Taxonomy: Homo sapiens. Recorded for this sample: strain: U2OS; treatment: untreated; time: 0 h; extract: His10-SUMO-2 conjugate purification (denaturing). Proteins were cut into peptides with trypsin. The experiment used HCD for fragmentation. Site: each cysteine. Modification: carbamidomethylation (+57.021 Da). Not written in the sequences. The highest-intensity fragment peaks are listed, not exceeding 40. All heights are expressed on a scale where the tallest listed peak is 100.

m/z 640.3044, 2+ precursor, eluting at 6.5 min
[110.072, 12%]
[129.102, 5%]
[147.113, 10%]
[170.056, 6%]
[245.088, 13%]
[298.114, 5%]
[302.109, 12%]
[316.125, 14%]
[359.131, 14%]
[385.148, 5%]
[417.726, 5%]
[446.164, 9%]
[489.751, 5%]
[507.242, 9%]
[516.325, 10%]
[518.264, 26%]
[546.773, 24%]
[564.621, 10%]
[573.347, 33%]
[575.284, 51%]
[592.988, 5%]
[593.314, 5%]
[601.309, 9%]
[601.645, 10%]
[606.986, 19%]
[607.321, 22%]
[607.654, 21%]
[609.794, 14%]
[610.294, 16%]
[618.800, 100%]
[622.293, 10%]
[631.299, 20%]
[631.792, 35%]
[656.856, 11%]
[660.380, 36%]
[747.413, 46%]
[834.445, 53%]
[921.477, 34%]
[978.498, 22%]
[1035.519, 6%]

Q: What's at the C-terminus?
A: Lysine (K)

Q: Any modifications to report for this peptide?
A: Yes, report carbamylation on the N-terminus.

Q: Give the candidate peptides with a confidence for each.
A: (carb)-SGGGGSSSSGGGRVK (confidence 99%)

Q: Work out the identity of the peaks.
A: {"y1-18": 129.102, "y1": 147.113, "b2-18": 170.056, "b3": 245.088, "b4": 302.109, "b5": 359.131, "y9^2+": 417.726, "b6": 446.164, "y11^2+": 489.751, "y5": 516.325, "y12^2+": 518.264, "y13^2+": 546.773, "y6": 573.347, "y14^2+": 575.284, "precursor-18^2+": 631.299, "precursor-17^2+": 631.792, "y7": 660.380, "y8": 747.413, "y9": 834.445, "y10": 921.477, "y11": 978.498, "y12": 1035.519}

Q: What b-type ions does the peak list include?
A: b3, b4, b5 and b6.

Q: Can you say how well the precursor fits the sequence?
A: The computed m/z is 640.3029; the error is therefore +2.3 ppm.

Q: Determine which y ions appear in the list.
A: y1, y5, y6, y7, y8, y9, y10, y11, y12, y13 and y14.